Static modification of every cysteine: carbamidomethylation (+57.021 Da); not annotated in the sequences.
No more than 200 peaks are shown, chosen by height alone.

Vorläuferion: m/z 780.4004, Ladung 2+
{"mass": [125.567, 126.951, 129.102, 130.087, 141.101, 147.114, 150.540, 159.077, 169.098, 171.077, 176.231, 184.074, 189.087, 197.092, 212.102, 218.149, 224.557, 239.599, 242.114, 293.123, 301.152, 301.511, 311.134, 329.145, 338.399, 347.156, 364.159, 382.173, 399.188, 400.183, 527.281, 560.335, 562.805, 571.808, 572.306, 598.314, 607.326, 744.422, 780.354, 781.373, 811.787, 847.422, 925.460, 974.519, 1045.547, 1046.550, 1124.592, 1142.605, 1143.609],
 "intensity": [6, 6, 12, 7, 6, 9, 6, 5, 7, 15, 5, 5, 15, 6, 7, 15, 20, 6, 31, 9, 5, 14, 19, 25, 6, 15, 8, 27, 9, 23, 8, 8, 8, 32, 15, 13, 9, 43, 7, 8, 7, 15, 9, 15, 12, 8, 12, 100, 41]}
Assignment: STASAPATEPKTAEAK
Posterior probability: 99%
Other candidates: -
Mods: none
Precursor mass error: +1.5 ppm
Share of listed intensity explained: 71%
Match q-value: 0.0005
Labelled peaks:
| m/z | ion |
|---|---|
| 129.102 | y1-H2O |
| 130.087 | y1-NH3 |
| 141.101 | internal AP-CO |
| 147.114 | y1 |
| 159.077 | internal AS |
| 169.098 | internal AP |
| 171.077 | b2-H2O |
| 189.087 | b2 |
| 218.149 | y2 |
| 242.114 | b3-H2O |
| 329.145 | b4-H2O |
| 347.156 | b4 |
| 399.188 | internal PATE |
| 400.183 | b5-H2O |
| 527.281 | internal PKTAE |
| 562.805 | y11-H2O^2 |
| 571.808 | y11^2 |
| 572.306 | y11^2 iso1 |
| 598.314 | y12-H2O^2 |
| 607.326 | y12^2 |
| 744.422 | y7 |
| 974.519 | y9 |
| 1045.547 | y10 |
| 1046.550 | y10 iso1 |
| 1124.592 | y11-H2O |
| 1142.605 | y11 |
| 1143.609 | y11 iso1 |

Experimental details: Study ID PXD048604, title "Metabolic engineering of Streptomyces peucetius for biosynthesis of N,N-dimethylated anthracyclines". Biological source: Streptomyces peucetius subsp. caesius. The protease used was trypsin. Spectra from Q Exactive HF, fragmentation method HCD.